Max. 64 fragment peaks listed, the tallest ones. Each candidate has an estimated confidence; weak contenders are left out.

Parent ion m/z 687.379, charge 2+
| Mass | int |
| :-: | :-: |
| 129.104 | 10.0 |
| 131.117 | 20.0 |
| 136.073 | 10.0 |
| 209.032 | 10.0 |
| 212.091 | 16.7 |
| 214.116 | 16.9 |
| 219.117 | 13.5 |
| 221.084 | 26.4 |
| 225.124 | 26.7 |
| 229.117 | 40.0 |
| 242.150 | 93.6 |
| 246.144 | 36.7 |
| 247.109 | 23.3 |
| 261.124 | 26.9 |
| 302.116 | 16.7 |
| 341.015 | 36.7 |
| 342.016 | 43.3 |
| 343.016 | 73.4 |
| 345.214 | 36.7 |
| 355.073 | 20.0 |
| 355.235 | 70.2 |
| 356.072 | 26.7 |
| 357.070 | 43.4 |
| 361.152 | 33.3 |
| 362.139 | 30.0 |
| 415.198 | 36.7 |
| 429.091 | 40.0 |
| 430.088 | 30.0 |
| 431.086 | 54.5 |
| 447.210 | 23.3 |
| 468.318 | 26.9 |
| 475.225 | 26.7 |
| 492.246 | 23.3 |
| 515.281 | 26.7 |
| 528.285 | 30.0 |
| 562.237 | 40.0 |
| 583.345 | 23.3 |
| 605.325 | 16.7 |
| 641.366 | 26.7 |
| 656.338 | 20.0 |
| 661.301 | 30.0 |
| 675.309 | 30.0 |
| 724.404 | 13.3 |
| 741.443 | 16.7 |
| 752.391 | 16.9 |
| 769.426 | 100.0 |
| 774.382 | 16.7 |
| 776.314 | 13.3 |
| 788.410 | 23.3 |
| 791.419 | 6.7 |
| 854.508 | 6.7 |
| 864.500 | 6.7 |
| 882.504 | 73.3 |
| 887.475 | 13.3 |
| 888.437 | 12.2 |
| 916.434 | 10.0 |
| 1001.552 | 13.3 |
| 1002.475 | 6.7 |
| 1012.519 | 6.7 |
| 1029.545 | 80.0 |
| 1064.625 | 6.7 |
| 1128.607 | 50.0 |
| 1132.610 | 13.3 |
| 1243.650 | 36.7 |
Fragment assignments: y2 = 246.144; y3 = 345.214; y4 = 492.246; y5 = 605.325; y6 = 791.419; y9 = 1132.610; b2 = 242.150; b3 = 355.235; b4 = 468.318; b5 = 583.345; b6 = 769.426; b7 = 882.504; b8 = 1029.545; b9 = 1128.607; y2-NH3 = 229.117; y4-NH3 = 475.225; y6-NH3 = 774.382; y7-H2O = 888.437; y10-NH3 = 1243.650; b2-NH3 = 225.124; b6-NH3 = 752.391; b7-H2O = 864.500; b8-NH3 = 1012.519; a7 = 854.508; a8 = 1001.552; internal M(+15.99)V-CO = 219.117; internal M(+15.99)V = 247.109; internal M(+15.99)VN = 361.152; internal LDW = 415.198; internal LLDW = 528.285; internal DWLM(+15.99) = 562.237
Match: LQLLDWLM(+15.99)VNL
Reliability: confident, 99%
Alternatives: nothing close
PTMs: oxidation on M8; Calculated monoisotopic mass: 1372.7425 Da; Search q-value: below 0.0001; Order taken from the database: L1-Q2, N10-L11

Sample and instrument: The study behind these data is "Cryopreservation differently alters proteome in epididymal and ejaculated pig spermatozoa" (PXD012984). The specimen is from Sus scrofa domesticus. Recorded for this sample: material: spermatozoa. The proteins were cleaved with trypsin. The data come from TripleTOF 5600.